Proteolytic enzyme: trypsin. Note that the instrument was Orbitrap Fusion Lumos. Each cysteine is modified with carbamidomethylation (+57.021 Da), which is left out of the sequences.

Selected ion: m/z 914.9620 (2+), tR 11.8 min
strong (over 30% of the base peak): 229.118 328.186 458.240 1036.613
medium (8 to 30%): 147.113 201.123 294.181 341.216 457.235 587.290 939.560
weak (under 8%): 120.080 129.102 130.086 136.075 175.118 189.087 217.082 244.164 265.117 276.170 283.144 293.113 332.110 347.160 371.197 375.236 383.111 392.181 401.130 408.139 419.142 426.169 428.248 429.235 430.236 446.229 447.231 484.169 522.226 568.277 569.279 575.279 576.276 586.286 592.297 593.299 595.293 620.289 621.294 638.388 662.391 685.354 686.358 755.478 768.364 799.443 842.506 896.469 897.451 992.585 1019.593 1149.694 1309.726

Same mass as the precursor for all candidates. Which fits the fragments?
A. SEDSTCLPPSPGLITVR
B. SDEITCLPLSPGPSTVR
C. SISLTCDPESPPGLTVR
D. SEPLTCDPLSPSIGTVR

(A)

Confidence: very strong
Labelled peaks: y10 at 1036.613, y9 at 939.560, y7 at 755.478, y11 at 1149.694, y12 at 1309.726, y10-NH3 at 1019.593, y8 at 842.506, b3 at 332.110, b2 at 217.082, y1 at 175.118, b4-H2O at 401.130, b4 at 419.142, a2 at 189.087, y3 at 375.236